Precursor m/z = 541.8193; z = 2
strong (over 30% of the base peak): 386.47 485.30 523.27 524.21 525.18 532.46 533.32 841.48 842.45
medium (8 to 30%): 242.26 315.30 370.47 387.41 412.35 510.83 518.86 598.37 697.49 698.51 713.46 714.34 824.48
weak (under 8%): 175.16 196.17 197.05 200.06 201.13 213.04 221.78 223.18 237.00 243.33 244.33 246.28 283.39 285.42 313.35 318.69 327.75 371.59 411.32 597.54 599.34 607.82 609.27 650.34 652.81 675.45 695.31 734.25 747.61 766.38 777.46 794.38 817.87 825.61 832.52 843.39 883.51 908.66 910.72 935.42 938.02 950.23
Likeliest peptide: IKQDIVPNR
Est. probability: 0.99
Competing matches: none found
PTMs: none; Error: -0.3 ppm; Explained intensity: 46%; Protein: Cytochrome c oxidase subunit 2 (ctaC, P74044); Position in protein: 207-215; Observed mass: 1081.624 Da; Order not fixed by the main ion series: I1-K2, D4-V6
Explained peaks: y1 175.16, y6 713.46, y7 841.48, b2 242.26, b3 370.47, b6 697.49, b7 794.38, b8 908.66, y7-17 824.48, y7-18^2 412.35, b7-17 777.46, y4 or b4 485.30, y5 or b5 598.37, p-18^2 532.46, b3 iso1 371.59, b6 iso1 698.51, y6 iso1 714.34, y7-17 iso1 825.61, y7 iso1 842.45

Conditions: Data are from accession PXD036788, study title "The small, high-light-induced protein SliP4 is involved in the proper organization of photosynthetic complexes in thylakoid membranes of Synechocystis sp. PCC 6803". Organism: Synechocystis sp. PCC 6803. Digestion of the proteins employed trypsin. The experiment used LTQ Orbitrap Velos as its mass spectrometer. Fragment tolerance: 0.5 m/z.